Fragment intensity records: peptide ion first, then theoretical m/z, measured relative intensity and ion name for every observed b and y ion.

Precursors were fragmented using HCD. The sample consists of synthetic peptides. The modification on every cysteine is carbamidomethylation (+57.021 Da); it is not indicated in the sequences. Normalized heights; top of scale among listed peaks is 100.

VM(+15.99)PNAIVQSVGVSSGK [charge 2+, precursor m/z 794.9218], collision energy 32
(147.113 | 7) <y1>
(204.134 | 10) <y2>
(247.111 | 41) <b2>
(291.166 | 11) <y3>
(378.198 | 40) <y4>
(458.207 | 2) <b4>
(474.261 | 1) <y10++>
(477.267 | 8) <y5>
(529.244 | 9) <b5>
(534.288 | 44) <y6>
(623.344 | 13) <y13++>
(633.357 | 18) <y7>
(642.328 | 5) <b6>
(671.870 | 57) <y14++>
(720.389 | 49) <y8>
(741.396 | 2) <b7>
(745.388 | 3) <y15++>
(848.447 | 49) <y9>
(947.516 | 100) <y10>
(1060.600 | 34) <y11>
(1131.637 | 35) <y12>
(1245.680 | 13) <y13>
(1342.733 | 94) <y14>

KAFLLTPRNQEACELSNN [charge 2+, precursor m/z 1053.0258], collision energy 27
(247.104 | 13) <y2>
(334.136 | 10) <y3>
(347.208 | 10) <b3>
(447.220 | 9) <y4>
(460.292 | 21) <b4>
(573.376 | 38) <b5>
(674.424 | 36) <b6>
(765.398 | 14) <b13++>
(829.920 | 54) <b14++>
(886.462 | 100) <b15++>
(929.978 | 49) <b16++>
(986.999 | 67) <b17++>
(1298.722 | 16) <b11>
(1431.628 | 24) <y12>

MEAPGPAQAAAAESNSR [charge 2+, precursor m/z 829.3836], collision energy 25
(175.119 | 1) <y1>
(261.090 | 3) <b2>
(262.151 | 1) <y2>
(332.127 | 3) <b3>
(376.194 | 1) <y3>
(429.180 | 1) <b4>
(463.226 | 2) <y4>
(486.202 | 1) <b5>
(586.786 | 3) <y12++>
(592.269 | 2) <y5>
(615.297 | 1) <y13++>
(654.292 | 1) <b7>
(663.306 | 2) <y6>
(663.823 | 100) <y14++>
(699.342 | 26) <y15++>
(734.343 | 3) <y7>
(763.863 | 1) <y16++>
(782.350 | 1) <b8>
(805.380 | 3) <y8>
(853.387 | 1) <b9>
(876.417 | 5) <y9>
(924.424 | 1) <b10>
(995.461 | 1) <b11>
(1004.476 | 2) <y10>
(1066.499 | 1) <b12>
(1075.513 | 1) <y11>
(1172.565 | 4) <y12>
(1195.541 | 1) <b13>
(1229.587 | 3) <y13>
(1326.640 | 6) <y14>
(1397.677 | 1) <y15>

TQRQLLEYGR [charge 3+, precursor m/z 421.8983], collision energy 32
(175.119 | 20) <y1>
(198.106 | 2) <y3++>
(230.114 | 4) <b2>
(232.140 | 20) <y2>
(257.640 | 15) <b4++>
(314.182 | 6) <b5++>
(386.215 | 15) <b3>
(395.204 | 65) <y3>
(514.273 | 42) <b4>
(517.791 | 24) <y8++>
(524.246 | 100) <y4>
(581.820 | 20) <y9++>
(627.357 | 43) <b5>
(637.330 | 37) <y5>
(740.441 | 7) <b6>
(750.414 | 6) <y6>
(869.484 | 2) <b7>
(878.473 | 2) <y7>

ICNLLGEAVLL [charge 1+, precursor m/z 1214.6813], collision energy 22
(388.165 | 2) <b3>
(501.249 | 13) <b4>
(601.356 | 4) <y6>
(614.333 | 12) <b5>
(671.354 | 5) <b6>
(714.440 | 5) <y7>
(800.397 | 17) <b7>
(871.434 | 33) <b8>
(970.503 | 100) <b9>
(1083.587 | 66) <b10>

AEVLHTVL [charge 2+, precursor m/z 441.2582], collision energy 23
(132.102 | 61) <y1>
(201.087 | 100) <b2>
(231.170 | 3) <y2>
(300.155 | 14) <b3>
(326.177 | 12) <b6++>
(341.218 | 8) <y6++>
(375.711 | 10) <b7++>
(405.740 | 2) <y7++>
(469.277 | 13) <y4>
(582.361 | 29) <y5>
(651.346 | 24) <b6>
(681.429 | 93) <y6>
(750.414 | 48) <b7>
(810.472 | 13) <y7>

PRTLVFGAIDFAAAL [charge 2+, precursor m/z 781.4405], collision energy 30
(132.102 | 15) <y1>
(203.139 | 27) <y2>
(254.161 | 3) <b2>
(274.176 | 5) <y3>
(345.213 | 2) <y4>
(355.209 | 1) <b3>
(386.229 | 3) <b7++>
(421.748 | 12) <b8++>
(468.293 | 5) <b4>
(478.290 | 6) <b9++>
(492.282 | 1) <y5>
(535.803 | 100) <b10++>
(567.361 | 23) <b5>
(609.338 | 34) <b11++>
(644.856 | 27) <b12++>
(680.375 | 12) <b13++>
(714.430 | 13) <b6>
(715.893 | 2) <b14++>
(771.451 | 10) <b7>
(842.488 | 26) <b8>
(955.572 | 15) <b9>
(1070.599 | 56) <b10>
(1217.668 | 11) <b11>
(1288.705 | 17) <b12>
(1359.742 | 14) <b13>
(1430.779 | 2) <b14>

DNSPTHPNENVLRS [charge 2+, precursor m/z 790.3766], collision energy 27
(230.077 | 7) <b2>
(262.151 | 3) <y2>
(317.109 | 6) <b3>
(515.210 | 3) <b5>
(533.275 | 17) <y9++>
(588.346 | 6) <y5>
(632.326 | 58) <y11++>
(652.269 | 29) <b6>
(675.842 | 30) <y12++>
(732.863 | 55) <y13++>
(737.855 | 15) <b13++>
(831.432 | 3) <y7>
(928.485 | 100) <y8>
(992.407 | 4) <b9>
(1065.544 | 10) <y9>
(1166.591 | 4) <y10>
(1205.518 | 3) <b11>
(1263.644 | 9) <y11>

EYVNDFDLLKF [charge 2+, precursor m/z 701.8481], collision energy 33
(166.086 | 22) <y1>
(293.113 | 73) <b2>
(294.181 | 100) <y2>
(392.182 | 5) <b3>
(407.265 | 23) <y3>
(520.349 | 15) <y4>
(635.376 | 15) <y5>
(782.445 | 22) <y6>
(897.472 | 24) <y7>
(1011.515 | 69) <y8>
(1110.583 | 40) <y9>

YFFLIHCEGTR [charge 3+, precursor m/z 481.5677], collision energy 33
(175.119 | 6) <y1>
(276.167 | 1) <y2>
(311.139 | 14) <b2>
(311.634 | 1) <y5++>
(333.188 | 15) <y3>
(380.164 | 100) <y6++>
(436.706 | 41) <y7++>
(458.207 | 2) <b3>
(462.231 | 13) <y4>
(493.248 | 23) <y8++>
(566.782 | 53) <y9++>
(571.292 | 1) <b4>
(622.261 | 65) <y5>
(640.316 | 19) <y10++>
(759.320 | 81) <y6>
(872.404 | 39) <y7>
(985.488 | 12) <y8>
(1132.557 | 1) <y9>

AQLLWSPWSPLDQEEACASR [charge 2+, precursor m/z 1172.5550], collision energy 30
(175.119 | 8) <y1>
(200.103 | 61) <b2>
(262.151 | 8) <y2>
(313.187 | 100) <b3>
(333.188 | 3) <y3>
(426.271 | 25) <b4>
(493.219 | 12) <y4>
(564.256 | 16) <y5>
(612.350 | 21) <b5>
(638.285 | 9) <y11++>
(693.298 | 12) <y6>
(699.382 | 28) <b6>
(822.341 | 9) <y7>
(823.367 | 30) <y14++>
(866.883 | 11) <y15++>
(950.400 | 39) <y8>
(1065.427 | 14) <y9>
(1069.547 | 3) <b9>
(1178.511 | 3) <y10>
(1275.563 | 73) <y11>
(1362.595 | 40) <y12>
(1548.675 | 12) <y13>
(1645.728 | 86) <y14>
(1732.760 | 33) <y15>
(1918.839 | 4) <y16>

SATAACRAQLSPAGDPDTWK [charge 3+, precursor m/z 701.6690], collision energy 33
(147.113 | 23) <y1>
(159.076 | 23) <b2>
(260.124 | 16) <b3>
(331.161 | 5) <b4>
(333.192 | 12) <y2>
(434.240 | 18) <y3>
(459.217 | 8) <b9++>
(493.733 | 42) <y9++>
(646.320 | 100) <y5>
(693.338 | 11) <y13++>
(771.389 | 11) <y14++>
(818.368 | 25) <y7>
(886.923 | 15) <y16++>
(889.405 | 23) <y8>
(917.426 | 29) <b9>
(922.441 | 15) <y17++>
(972.965 | 9) <y18++>
(986.458 | 70) <y9>
(1030.510 | 9) <b10>
(1073.490 | 12) <y10>
(1117.542 | 15) <b11>

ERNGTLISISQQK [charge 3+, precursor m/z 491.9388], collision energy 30
(147.113 | 7) <y1>
(275.171 | 11) <y2>
(279.635 | 1) <b5++>
(286.151 | 1) <b2>
(302.177 | 1) <y5++>
(336.177 | 1) <b6++>
(403.230 | 5) <y3>
(436.235 | 3) <b8++>
(457.215 | 1) <b4>
(490.262 | 57) <y4>
(492.777 | 1) <b9++>
(558.263 | 23) <b5>
(603.346 | 21) <y5>
(671.347 | 100) <b6>
(690.378 | 93) <y6>
(784.431 | 14) <b7>
(803.462 | 14) <y7>
(871.463 | 8) <b8>
(916.546 | 1) <y8>

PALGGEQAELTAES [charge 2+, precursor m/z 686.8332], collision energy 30
(106.050 | 11) <y1>
(169.097 | 17) <b2>
(235.092 | 17) <y2>
(282.181 | 10) <b3>
(306.130 | 9) <y3>
(339.203 | 6) <b4>
(396.224 | 5) <b5>
(407.177 | 6) <y4>
(520.261 | 4) <y5>
(525.267 | 100) <b6>
(653.325 | 26) <b7>
(724.362 | 35) <b8>
(853.405 | 77) <b9>
(966.489 | 28) <b10>
(1067.537 | 14) <b11>
(1138.574 | 8) <b12>